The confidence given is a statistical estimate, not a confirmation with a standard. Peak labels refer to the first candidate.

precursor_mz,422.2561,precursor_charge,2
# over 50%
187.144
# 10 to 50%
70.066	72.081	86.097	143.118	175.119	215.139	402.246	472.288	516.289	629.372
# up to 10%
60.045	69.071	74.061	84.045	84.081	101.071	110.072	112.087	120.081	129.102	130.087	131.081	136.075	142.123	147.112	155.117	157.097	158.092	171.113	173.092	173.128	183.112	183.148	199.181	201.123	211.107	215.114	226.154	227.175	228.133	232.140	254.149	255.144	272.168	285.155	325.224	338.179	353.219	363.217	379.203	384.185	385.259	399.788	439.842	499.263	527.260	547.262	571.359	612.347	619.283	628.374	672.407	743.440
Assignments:
mz,ion
175.12,y(1)
232.14,y(2)
402.25,y(4)
516.29,y(5)
629.37,y(6)
215.14,b(2)
158.09,y(1)-NH3
215.11,y(2)-NH3
499.26,y(5)-NH3
612.35,y(6)-NH3
363.22,y(7)-NH3^2
74.06,a(1)
187.14,a(2)
143.12,internal GL-CO
171.11,internal GL
199.18,internal LI-CO
227.18,internal LI
228.13,internal IN
285.16,internal ING
86.10,immonium L/I
112.09,immonium R-NH3
Candidates:
- TLINGLGR, probability 99%
Modifications: none
Calculated monoisotopic mass: 842.4974 Da
Share of listed intensity explained: 68%
Cleavages seen: 5 of 7
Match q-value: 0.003
Neutral mass: 842.498 Da
Specificity: one end was not made by the enzyme
Order not fixed by the main ion series: T1-L2, G5-L6

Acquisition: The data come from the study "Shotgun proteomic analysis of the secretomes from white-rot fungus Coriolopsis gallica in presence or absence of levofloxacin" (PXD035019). Sample from Coriolopsis gallica. The sample: strain: CLBE55 (BRFM 3473); material: culture supernatant (secretome); medium: M7 medium with 300 µM CuSO4. Proteolysis: trypsin. MS used: Q Exactive HF.